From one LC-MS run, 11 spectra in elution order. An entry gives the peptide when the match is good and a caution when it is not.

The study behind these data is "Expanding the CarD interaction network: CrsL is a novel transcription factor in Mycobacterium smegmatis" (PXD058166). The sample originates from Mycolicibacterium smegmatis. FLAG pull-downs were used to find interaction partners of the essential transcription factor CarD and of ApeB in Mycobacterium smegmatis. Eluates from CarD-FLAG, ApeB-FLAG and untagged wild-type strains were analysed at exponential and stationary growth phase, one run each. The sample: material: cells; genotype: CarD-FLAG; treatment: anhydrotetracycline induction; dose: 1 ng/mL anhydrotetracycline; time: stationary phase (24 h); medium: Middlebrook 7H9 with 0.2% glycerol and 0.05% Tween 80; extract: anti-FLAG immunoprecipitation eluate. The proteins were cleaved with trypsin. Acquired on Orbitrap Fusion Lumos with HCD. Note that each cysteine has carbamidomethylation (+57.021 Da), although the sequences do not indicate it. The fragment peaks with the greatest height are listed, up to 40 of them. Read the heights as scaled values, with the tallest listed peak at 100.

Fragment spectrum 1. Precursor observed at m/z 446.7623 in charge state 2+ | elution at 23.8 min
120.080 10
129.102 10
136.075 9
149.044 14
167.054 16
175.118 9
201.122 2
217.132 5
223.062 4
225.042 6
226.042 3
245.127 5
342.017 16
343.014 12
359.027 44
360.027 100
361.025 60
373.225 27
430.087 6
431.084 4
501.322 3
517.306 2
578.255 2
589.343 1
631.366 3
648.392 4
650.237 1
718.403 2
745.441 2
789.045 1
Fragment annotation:
- 175.118: y1+
- 501.322: y4+
- 648.392: y5+
- 745.441: y6+
- 373.225: y6++
- 245.127: b2+
- 718.403: b6+
- 631.366: y5-NH3+
- 217.132: a2+
- 120.080: imm. F
Shortlist:
* FPFVARR (prob. 0.80)
* another sequence or form (prob. 0.20)

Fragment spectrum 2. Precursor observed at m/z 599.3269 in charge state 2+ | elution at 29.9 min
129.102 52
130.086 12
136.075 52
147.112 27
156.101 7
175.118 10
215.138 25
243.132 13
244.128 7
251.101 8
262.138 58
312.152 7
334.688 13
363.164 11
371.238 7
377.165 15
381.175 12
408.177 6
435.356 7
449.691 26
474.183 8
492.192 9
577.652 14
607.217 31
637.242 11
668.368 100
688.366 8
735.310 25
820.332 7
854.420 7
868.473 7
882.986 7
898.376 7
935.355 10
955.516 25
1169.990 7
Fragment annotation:
- 175.118: y1+
- 371.238: y3+
- 668.368: y6+
- 334.688: y6++
- 955.516: y9+
- 243.132: b2+
- 312.152: b3-H2O+
- 215.138: a2+
Shortlist:
* EISSLPAEPVR (prob. 0.90)
Chemical formula: C52H88N14O18; Precursor mass error: -0.7 ppm; Order not shown by the fragments: E1-I2, S3-L5, P6-E8, P9-V10

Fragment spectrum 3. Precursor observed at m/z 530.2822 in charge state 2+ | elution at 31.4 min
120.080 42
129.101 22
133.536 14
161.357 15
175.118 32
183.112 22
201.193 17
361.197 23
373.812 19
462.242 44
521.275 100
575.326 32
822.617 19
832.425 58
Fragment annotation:
- 175.118: y1+
- 361.197: y2+
- 462.242: y3+
- 575.326: y4+
- 832.425: y6+
- 521.275: prec-H2O++
Shortlist:
* QVEQLTWR (prob. 0.95)
Chemical formula: C47H74N14O14; Precursor mass error: -1.0 ppm; Order not shown by the fragments: Q1-V2, E3-Q4

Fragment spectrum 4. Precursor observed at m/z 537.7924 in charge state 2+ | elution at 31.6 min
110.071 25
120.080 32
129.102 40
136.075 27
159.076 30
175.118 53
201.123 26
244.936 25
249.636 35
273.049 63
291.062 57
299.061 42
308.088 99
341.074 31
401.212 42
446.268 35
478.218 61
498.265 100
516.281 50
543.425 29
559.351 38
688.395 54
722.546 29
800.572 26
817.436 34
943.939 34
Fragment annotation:
- 175.118: y1+
- 446.268: y4+
- 559.351: y5+
- 688.395: y6+
- 817.436: y7+
- 159.076: b2+
Shortlist:
* SAVEELVATR (prob. 0.98)
Chemical formula: C45H79N13O17; Precursor mass error: -1.3 ppm; Order not shown by the fragments: S1-A2, V7-T9

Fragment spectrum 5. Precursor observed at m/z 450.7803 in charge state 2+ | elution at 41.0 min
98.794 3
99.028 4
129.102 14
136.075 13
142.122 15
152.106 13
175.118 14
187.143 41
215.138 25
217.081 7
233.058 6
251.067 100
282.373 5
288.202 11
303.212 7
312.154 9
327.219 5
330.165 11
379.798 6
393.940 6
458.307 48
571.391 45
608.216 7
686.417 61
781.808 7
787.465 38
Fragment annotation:
- 175.118: y1+
- 288.202: y2+
- 458.307: y4+
- 571.391: y5+
- 686.417: y6+
- 787.465: y7+
- 215.138: b2+
- 330.165: b3+
- 312.154: b3-H2O+
- 187.143: a2+
- 217.081: int(TD)
Shortlist:
* LTDLGILR (prob. 0.98)
Chemical formula: C40H73N11O12; Precursor mass error: +2.3 ppm; Order not shown by the fragments: G5-I6

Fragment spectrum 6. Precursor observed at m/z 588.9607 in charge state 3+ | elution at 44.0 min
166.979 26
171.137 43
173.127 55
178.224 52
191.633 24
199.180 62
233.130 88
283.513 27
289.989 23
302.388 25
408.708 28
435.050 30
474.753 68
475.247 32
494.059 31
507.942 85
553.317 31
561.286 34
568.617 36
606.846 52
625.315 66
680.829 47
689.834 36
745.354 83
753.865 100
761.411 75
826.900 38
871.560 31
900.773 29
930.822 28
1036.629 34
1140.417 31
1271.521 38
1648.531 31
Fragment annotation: none made
Shortlist: no peptide assigned

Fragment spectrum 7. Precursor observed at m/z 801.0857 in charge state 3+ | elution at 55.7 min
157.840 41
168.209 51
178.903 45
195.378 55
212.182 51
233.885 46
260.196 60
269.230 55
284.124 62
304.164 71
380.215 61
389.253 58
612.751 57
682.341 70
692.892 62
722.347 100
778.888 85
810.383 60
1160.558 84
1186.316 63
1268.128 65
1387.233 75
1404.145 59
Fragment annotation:
- 1160.558: y10+
- 722.347: y13++
- 778.888: y14++
- 304.164: b3+
- 284.124: int(PGE)
Shortlist:
* FVGLIDTVLPGEPIDQSKEGMR (prob. 0.60)
* another sequence or form (prob. 0.40)

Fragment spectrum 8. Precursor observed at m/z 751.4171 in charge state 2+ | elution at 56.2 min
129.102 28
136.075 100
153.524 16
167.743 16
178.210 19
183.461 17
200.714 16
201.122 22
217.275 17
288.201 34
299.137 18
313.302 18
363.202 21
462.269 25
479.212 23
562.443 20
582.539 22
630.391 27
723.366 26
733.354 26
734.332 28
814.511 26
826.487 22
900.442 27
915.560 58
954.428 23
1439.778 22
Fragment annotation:
- 288.201: y2+
- 630.391: y6+
- 814.511: y8+
- 915.560: y9+
Shortlist:
* SEEQLTALTAGILR (prob. 0.75)
* another sequence or form (prob. 0.25)

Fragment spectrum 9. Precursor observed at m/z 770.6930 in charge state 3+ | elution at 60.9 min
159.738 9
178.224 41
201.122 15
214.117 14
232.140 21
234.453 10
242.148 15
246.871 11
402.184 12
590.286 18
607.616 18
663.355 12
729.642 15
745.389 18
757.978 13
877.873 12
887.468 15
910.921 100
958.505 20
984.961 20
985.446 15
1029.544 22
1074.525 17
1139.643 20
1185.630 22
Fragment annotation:
- 232.140: y2+
- 590.286: y10++
- 910.921: y17++
- 214.117: b3+
Shortlist:
* GGVEFPGSDAVDVLFDRDSDGR (prob. 0.60)
* another sequence or form (prob. 0.40)

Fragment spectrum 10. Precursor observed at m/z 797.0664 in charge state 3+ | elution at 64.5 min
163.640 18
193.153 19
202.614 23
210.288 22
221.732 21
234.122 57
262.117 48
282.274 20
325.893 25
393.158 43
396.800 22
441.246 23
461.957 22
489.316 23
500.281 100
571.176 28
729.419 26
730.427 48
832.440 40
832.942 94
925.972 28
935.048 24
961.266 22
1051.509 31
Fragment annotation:
- 500.281: y4+
- 832.440: y14++
- 262.117: b2+
- 393.158: b3+
- 234.122: a2+
Shortlist:
* NFMFWPTTCHILEVIPQQK (prob. 0.60)
* another sequence or form (prob. 0.40)

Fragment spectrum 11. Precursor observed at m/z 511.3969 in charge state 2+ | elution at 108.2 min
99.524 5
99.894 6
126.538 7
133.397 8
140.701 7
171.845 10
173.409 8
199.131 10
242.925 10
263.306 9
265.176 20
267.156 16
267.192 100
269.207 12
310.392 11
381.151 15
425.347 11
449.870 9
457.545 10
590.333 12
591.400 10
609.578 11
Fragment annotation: none made
Shortlist: no reliable match